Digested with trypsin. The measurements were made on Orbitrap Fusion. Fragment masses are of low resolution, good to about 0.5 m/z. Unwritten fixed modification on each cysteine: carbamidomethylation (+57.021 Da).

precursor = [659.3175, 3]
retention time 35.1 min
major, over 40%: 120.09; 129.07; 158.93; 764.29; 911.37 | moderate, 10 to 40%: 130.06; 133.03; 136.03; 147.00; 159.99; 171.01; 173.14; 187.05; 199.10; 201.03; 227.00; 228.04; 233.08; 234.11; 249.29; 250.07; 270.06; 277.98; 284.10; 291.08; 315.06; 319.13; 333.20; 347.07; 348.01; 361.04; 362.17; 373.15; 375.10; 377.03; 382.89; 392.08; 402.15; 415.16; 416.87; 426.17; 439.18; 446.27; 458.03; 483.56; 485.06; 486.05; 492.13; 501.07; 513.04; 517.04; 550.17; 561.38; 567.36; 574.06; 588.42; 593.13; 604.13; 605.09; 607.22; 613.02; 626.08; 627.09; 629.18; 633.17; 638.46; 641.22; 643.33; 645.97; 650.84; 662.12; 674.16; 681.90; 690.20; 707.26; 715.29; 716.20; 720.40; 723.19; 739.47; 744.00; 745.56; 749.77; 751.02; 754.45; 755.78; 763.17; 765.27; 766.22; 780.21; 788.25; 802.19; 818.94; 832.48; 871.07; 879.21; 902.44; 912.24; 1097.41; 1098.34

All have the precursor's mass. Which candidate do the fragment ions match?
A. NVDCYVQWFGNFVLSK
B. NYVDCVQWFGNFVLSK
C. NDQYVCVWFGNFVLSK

NYVDCVQWFGNFVLSK, labeled B. Series b and y, matched ions: 14 for A, 16 for B and 12 for C.

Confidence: 99%
Fragment assignments: imm F at 120.09, imm W at 158.93, y7 at 764.29, y8 at 911.37, y1-H2O at 129.07, imm Y at 136.03, y3 at 347.07, a2 at 250.07, y4 at 446.27, y2 at 234.11, y7 iso1 at 765.27, y8 iso1 at 912.24, b2 at 277.98, b3 at 377.03, y6 at 707.26, y9 at 1097.41, y1 at 147.00, b4 at 492.13, b7 at 879.21